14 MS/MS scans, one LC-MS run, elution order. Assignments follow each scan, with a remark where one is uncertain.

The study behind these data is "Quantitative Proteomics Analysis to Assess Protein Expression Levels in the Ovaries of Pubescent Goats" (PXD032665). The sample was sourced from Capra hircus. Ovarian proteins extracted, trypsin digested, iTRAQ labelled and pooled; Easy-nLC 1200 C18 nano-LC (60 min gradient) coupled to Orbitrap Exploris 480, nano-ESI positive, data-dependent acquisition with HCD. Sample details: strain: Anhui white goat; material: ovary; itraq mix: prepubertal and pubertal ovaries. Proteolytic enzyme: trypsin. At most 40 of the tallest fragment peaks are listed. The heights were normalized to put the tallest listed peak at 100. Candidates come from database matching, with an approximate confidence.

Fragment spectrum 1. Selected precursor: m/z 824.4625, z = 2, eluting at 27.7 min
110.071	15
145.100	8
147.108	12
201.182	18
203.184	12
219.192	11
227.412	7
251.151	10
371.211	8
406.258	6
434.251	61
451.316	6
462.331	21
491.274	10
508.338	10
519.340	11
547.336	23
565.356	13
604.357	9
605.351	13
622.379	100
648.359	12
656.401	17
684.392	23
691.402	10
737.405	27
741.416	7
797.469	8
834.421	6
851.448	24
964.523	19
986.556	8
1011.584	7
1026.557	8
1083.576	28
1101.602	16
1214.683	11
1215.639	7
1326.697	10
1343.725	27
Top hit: (itraq8)-ELHLD(cam)NNK(itraq8) (confidence 0.60); alternatively (itraq8)-ELHLND(cam)NK(itraq8) (confidence 0.15)
Precursor neutral mass: 1646.910 Da
Explained peaks, assuming the first: 110.07 H immonium, 406.26 a1, 434.25 b1, 451.32 y1, 519.34 a2, 547.34 b2, 565.36 y2, 656.40 a3, 684.39 b3, 797.47 b4, 834.42 y4-NH3, 851.45 y4, 964.52 y5, 1083.58 b6, 1101.60 y6, 1214.68 y7

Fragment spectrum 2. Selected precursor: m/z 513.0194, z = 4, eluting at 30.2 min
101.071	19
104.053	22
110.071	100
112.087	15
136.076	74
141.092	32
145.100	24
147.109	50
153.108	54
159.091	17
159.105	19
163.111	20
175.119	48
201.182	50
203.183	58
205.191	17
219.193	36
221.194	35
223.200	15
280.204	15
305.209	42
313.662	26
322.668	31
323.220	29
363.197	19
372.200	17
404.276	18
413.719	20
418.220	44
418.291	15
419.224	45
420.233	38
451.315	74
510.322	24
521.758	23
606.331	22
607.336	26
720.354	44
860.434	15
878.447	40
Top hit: (itraq8)-DHSVTESLNYM(ox)K(itraq8) isolated at M+1 (confidence 0.30)
Precursor neutral mass: 2048.048 Da (M+1 peak)
Explained peaks: 104.05 M immonium, 110.07 H immonium, 136.08 Y immonium, 313.66 b3-H2O++, 322.67 b3++, 363.20 b4-H2O++, 372.20 b4++, 413.72 b5-H2O++, 420.23 b1, 451.32 y1, 521.76 b7-H2O++

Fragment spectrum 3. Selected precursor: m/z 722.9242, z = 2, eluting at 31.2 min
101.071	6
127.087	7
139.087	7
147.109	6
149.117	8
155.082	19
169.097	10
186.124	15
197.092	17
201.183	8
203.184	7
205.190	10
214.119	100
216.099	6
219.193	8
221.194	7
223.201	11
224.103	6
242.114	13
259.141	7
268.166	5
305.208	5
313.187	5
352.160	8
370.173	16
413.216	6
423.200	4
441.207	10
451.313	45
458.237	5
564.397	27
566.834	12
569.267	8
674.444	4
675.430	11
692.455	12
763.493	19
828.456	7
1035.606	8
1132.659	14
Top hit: VNVPGSQAQLK(itraq8) (confidence 0.99)
Bonds covered: 7 of 10
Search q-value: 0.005
Precursor neutral mass: 1443.834 Da
Explained peaks: 101.07 Q immonium, 127.09 int. PG-CO, 155.08 int. PG, 186.12 a2, 197.09 b2-NH3, 214.12 b2, 216.10 int. SQ, 224.10 int. PGS-H2O, 242.11 int. PGS, 313.19 b3, 370.17 int. PGSQ, 441.21 int. PGSQA, 451.31 y1, 564.40 y2, 566.83 y8++, 569.27 int. PGSQAQ, 674.44 y3-H2O, 675.43 y3-NH3, 692.46 y3, 763.49 y4, 1035.61 y7, 1132.66 y8

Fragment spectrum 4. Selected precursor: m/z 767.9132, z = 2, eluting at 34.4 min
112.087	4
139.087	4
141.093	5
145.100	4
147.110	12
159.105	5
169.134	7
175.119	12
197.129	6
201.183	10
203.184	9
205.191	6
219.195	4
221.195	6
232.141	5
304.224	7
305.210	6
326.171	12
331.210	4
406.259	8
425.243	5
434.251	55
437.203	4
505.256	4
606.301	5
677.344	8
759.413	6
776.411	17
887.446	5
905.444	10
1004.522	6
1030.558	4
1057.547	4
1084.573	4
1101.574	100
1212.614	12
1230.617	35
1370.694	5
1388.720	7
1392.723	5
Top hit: (itraq8)-EPVEVATC(pam)VGR (confidence 0.90)
Bonds covered: 9 of 10
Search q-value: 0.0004
Precursor neutral mass: 1533.812 Da
Explained peaks: 112.09 R-NH3 immonium, 169.13 int. PV-CO, 175.12 y1, 197.13 int. PV, 232.14 y2, 326.17 int. PVE, 331.21 y3, 406.26 a1, 425.24 int. PVEV, 434.25 b1, 505.26 y4, 606.30 y5, 677.34 y6, 759.41 b4, 776.41 y7, 887.45 y8-H2O, 1004.52 y9, 1101.57 y10

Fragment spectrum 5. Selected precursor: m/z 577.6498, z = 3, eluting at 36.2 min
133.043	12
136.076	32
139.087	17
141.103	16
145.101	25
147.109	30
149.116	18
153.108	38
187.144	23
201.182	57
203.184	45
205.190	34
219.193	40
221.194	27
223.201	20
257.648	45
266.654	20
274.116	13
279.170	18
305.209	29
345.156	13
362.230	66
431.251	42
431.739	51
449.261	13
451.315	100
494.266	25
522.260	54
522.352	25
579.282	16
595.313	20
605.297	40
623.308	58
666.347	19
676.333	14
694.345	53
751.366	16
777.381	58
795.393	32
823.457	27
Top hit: (itraq8)-GC(cam)TATLGN(-nh3)FAK(itraq8) (confidence 0.70)
Precursor neutral mass: 1729.928 Da
Explained peaks: 133.04 C(cam) immonium, 305.21 tag ion, 362.23 b1, 451.32 y1, 494.27 a2, 522.26 b2, 522.35 y2, 595.31 a3, 605.30 b3-H2O, 623.31 b3, 666.35 a4, 676.33 b4-H2O, 694.35 b4, 777.38 b5-H2O, 795.39 b5, 823.46 y5

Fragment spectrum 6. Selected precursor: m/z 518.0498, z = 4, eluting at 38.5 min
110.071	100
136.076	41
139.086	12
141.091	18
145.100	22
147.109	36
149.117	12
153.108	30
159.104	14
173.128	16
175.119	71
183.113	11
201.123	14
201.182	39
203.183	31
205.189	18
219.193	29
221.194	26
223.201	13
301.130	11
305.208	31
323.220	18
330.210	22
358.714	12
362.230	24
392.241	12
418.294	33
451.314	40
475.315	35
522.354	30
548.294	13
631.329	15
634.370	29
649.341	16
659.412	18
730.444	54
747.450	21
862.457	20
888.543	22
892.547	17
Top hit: (itraq8)-GQ(deam)GTLSVVTVYHAK(itraq8) (confidence 0.80)
Precursor neutral mass: 2068.170 Da
Explained peaks: 110.07 H immonium, 136.08 Y immonium, 305.21 tag ion, 330.21 y3++, 362.23 b1, 451.31 y1, 522.35 y2, 548.29 b3, 631.33 b4-H2O, 649.34 b4, 659.41 y3

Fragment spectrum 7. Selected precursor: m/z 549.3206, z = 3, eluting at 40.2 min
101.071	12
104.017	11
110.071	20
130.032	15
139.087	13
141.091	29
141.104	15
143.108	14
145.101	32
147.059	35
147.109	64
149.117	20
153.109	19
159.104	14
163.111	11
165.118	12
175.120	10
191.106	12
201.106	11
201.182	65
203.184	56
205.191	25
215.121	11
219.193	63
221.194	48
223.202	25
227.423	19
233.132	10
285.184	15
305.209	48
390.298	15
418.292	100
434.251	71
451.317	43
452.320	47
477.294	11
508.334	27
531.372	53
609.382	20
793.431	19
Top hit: (itraq8)-IIC(pam)QGFTGK(itraq8) (confidence 0.60)
Precursor neutral mass: 1644.940 Da
Explained peaks: 101.07 Q immonium, 305.21 tag ion, 390.30 a1, 418.29 b1, 451.32 y1, 508.33 y2, 531.37 b2, 609.38 y3

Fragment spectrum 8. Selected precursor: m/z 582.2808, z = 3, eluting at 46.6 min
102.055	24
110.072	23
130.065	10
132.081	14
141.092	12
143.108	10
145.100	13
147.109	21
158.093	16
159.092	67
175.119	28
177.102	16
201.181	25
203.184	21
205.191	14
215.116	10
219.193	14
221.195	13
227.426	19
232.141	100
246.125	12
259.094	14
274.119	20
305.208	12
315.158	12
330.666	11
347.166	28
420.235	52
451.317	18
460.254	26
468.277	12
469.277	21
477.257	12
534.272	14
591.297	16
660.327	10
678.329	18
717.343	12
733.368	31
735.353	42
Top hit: (itraq8)-DGGGSGFESWLDGR isolated at M+1 (confidence 0.99)
Bonds covered: 11 of 13
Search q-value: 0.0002
Precursor neutral mass: 1743.821 Da (M+1 peak)
Explained peaks: 102.06 E immonium, 158.09 y1-NH3, 159.09 W immonium, 175.12 y1, 215.12 y2-NH3, 232.14 y2, 274.12 int. SW, 315.16 y5-NH3++, 347.17 y3, 420.24 b1, 460.25 y4, 477.26 b2, 534.27 b3, 591.30 b4, 660.33 b5-H2O, 678.33 b5, 717.34 b6-H2O, 733.37 y6, 735.35 b6

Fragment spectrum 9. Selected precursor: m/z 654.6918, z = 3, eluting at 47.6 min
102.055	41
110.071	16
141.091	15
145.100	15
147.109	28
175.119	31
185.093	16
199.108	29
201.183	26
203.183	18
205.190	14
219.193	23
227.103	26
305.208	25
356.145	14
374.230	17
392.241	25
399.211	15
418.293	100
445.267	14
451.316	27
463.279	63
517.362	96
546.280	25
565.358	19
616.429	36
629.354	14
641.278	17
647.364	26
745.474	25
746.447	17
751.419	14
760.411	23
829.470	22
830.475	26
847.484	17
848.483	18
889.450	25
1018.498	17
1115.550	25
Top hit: (itraq8)-LVVETPEETLFSHR isolated at M+1 (confidence 0.99)
Bonds covered: 11 of 13
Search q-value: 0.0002
Precursor neutral mass: 1961.054 Da (M+1 peak)
Explained peaks: 102.06 E immonium, 110.07 H immonium, 175.12 y1, 199.11 int. TP, 227.10 int. PE, 356.15 int. PEE, 399.21 y3, 418.29 b1, 517.36 b2, 546.28 y4, 616.43 b3, 745.47 b4, 760.41 y6, 889.45 y7, 1018.50 y8, 1115.55 y9

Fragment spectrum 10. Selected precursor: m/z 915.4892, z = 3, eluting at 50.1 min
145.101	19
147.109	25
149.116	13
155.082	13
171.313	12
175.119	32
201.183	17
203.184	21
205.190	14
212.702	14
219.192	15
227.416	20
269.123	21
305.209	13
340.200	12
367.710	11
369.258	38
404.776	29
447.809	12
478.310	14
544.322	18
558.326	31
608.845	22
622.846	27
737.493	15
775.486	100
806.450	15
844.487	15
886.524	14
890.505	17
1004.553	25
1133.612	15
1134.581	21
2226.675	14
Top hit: (itraq8)-K(itraq8)AFC(cam)EPGNVENN(deam)GVLAFIR (confidence 0.98)
Bonds covered: 10 of 18
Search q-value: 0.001
Precursor neutral mass: 2743.446 Da
Explained peaks: 155.08 int. PG, 175.12 y1, 269.12 int. PGN, 305.21 tag ion, 369.26 b1++, 404.78 b2++, 478.31 b3++, 558.33 b4++, 622.85 b5++, 775.49 y7, 806.45 b9++, 890.51 y8, 1004.55 y9

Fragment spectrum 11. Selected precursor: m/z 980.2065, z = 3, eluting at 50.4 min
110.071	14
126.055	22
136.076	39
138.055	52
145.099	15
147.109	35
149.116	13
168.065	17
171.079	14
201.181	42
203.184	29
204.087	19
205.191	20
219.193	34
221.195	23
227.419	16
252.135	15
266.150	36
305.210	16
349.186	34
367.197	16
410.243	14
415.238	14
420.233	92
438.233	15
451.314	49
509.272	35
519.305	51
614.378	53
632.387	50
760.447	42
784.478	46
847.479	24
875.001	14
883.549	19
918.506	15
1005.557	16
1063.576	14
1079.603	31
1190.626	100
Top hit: (itraq8)-DVLQSASGQPPATAALNEVGIYK(itraq8) isolated at M+1 (confidence 0.95); alternatively (itraq8)-DVLQSASGQPPATAALN(deam)EVGIYK(itraq8) (confidence 0.05)
Bonds covered: 12 of 22
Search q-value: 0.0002
Precursor neutral mass: 2937.598 Da (M+1 peak)
Explained peaks, assuming the first: 136.08 Y immonium, 266.15 int. PPA, 305.21 tag ion, 367.20 int. PPAT, 420.23 b1, 438.23 int. PPATA, 451.31 y1, 509.27 int. PPATAA, 519.31 b2, 614.38 y2, 632.39 b3, 760.45 b4, 784.48 y4, 847.48 b5, 883.55 y5, 918.51 b6, 1005.56 b7, 1190.63 b9

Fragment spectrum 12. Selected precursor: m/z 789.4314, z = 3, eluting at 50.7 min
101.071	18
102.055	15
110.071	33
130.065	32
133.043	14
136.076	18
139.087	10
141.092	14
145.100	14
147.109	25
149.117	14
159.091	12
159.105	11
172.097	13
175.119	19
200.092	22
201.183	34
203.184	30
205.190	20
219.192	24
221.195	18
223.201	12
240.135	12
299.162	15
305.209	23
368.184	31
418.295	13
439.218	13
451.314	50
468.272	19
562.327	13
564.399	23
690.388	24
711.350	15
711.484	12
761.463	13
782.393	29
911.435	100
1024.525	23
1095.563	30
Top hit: (itraq8)-YNEAEIAVAC(cam)QTFLK(itraq8) isolated at M+1 (confidence 0.98)
Bonds covered: 8 of 14
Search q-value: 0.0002
Precursor neutral mass: 2365.272 Da (M+1 peak)
Explained peaks: 101.07 Q immonium, 102.06 E immonium, 133.04 C(cam) immonium, 136.08 Y immonium, 305.21 tag ion, 451.31 y1, 468.27 b1, 564.40 y2, 711.35 b3, 782.39 b4, 911.44 b5, 1024.53 b6, 1095.56 b7

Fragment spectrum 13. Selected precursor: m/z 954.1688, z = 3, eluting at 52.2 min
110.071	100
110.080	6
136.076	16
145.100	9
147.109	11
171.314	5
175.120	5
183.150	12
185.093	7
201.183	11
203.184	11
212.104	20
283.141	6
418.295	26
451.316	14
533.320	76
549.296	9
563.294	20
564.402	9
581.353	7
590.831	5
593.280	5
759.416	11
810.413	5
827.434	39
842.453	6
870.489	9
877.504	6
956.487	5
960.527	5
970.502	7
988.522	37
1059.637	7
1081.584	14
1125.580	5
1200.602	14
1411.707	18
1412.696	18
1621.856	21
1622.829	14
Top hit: (itraq8)-LDPETQHLPLPNPFEPGQEQLR isolated at M+1 (confidence 0.85); alternatively (itraq8)-LDPETQHLPLPN(deam)PFEPGQEQLR (confidence 0.15)
Bonds covered: 10 of 21
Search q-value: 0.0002
Precursor neutral mass: 2859.485 Da (M+1 peak)
Explained peaks, assuming the first: 110.07 H immonium, 175.12 y1, 212.10 int. PN, 283.14 int. PGQ, 418.30 b1, 533.32 b2, 563.29 b7++, 759.42 b4, 810.41 y7-NH3, 827.43 y7, 842.45 b5-H2O, 956.49 y8, 960.53 a6, 970.50 b6-H2O, 988.52 b6, 1125.58 b7, 1200.60 y10, 1411.71 y12

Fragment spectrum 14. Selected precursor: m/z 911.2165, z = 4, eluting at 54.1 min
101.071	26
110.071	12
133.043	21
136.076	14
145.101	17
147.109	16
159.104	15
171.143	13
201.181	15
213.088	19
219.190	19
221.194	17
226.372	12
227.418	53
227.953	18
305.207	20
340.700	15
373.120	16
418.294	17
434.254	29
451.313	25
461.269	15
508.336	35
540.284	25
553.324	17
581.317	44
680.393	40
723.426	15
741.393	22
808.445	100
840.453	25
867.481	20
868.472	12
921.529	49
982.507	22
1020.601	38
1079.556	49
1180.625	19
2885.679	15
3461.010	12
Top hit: (itraq8)-EFVQLVC(cam)PDAGQQAGQVGFLNPN(deam)GSSQGK(itraq8) (confidence 0.90)
Bonds covered: 13 of 28
Precursor neutral mass: 3640.837 Da
Explained peaks: 101.07 Q immonium, 133.04 C(cam) immonium, 213.09 int. PD, 434.25 b1, 451.31 y1, 508.34 y2, 540.28 y8++, 553.32 a2, 581.32 b2, 680.39 b3, 723.43 y4, 808.45 b4, 867.48 y6, 921.53 b5, 982.51 y7, 1020.60 b6, 1079.56 y8, 1180.63 b7